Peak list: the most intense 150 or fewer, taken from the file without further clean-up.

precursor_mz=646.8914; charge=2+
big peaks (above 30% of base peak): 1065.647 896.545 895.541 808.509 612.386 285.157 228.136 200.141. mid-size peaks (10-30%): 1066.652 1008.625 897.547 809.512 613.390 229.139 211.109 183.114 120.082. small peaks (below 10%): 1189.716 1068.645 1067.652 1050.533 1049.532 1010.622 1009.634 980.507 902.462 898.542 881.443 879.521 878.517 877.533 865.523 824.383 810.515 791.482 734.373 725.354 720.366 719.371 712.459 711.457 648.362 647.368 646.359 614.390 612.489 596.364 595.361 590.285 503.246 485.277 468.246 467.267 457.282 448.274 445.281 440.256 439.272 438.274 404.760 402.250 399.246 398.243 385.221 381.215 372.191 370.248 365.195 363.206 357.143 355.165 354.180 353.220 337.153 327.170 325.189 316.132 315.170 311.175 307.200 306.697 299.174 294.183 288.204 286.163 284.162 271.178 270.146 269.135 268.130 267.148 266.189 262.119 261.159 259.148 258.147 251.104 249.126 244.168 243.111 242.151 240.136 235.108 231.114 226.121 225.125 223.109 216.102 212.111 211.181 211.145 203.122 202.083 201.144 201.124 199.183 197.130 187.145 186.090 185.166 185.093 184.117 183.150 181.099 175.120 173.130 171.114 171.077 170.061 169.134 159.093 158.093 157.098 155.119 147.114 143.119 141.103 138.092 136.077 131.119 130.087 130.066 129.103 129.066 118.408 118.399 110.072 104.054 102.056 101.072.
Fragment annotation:
- 228.14: b2
- 895.54: y8
- 200.14: a2
- 808.51: y7
- 285.16: b3
- 1065.65: y10
- 896.55: y8 13C
- 612.39: y5
- 809.51: y7 13C
- 1066.65: y10 13C
- 211.11: b2-NH3
- 229.14: b2 13C
- 613.39: y5 13C
- 897.55: y8 13C2
- 1008.63: y9
- 183.11: int IS-H2O
- 175.12: y1
- 595.36: y5-NH3
- 258.15: int GIS
- 286.16: b3 13C
- 1067.65: y10 13C2
- 810.52: y7 13C2
- 268.13: b3-NH3
- 169.13: int PV-CO
- 201.14: a2 13C
- 197.13: int PV
- 1009.63: y9 13C
- 143.12: int LG-CO
- 171.11: int LG
- 370.25: a4
- 398.24: b4
- 381.22: b4-NH3
- 325.19: int PIN
- 201.12: int IS
- 185.09: int SP
- 596.36: y5-NH3 13C
- 404.76: y7²⁺
- 711.46: y6
- 385.22: y3-NH3
- 173.13: int IS-CO
- 183.15: int PI-CO
- 284.16: int SPV
- 402.25: y3
- 267.15: b3-H2O
- 485.28: b5
- 791.48: y7-NH3
- 878.52: y8-NH3
- 211.15: int PI
- 448.27: y8²⁺
- 879.52: y8-NH3 13C
- 294.18: int PVP
- 158.09: y1-NH3
- 288.20: y2
- 240.14: int GIS-H2O
- 614.39: y5 13C2
- 712.46: y6 13C
- 468.25: b5-NH3
- 438.27: int PINL
- 877.53: y8-H2O
- 439.27: y8-H2O²⁺
- 157.10: int SP-CO
- 259.15: int GIS 13C
- 269.14: b3-NH3 13C
- 212.11: b2-NH3 13C
- 467.27: b5-H2O
- 399.25: b4 13C
- 457.28: a5
- 271.18: y2-NH3
- 184.12: int IS-H2O 13C
Ranking: {"NLGISPVPINLR": "high"}
Molecular formula: C58H101N17O16
Share of listed intensity explained: 81%
Bonds covered: 9 of 11
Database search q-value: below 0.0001
Residues the ladder does not order: N1-L2, P8-I9

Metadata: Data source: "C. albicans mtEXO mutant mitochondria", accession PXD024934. Source organism: Candida albicans. The proteins had been digested by trypsin. Instrument = LTQ Orbitrap Elite; fragmentation = HCD.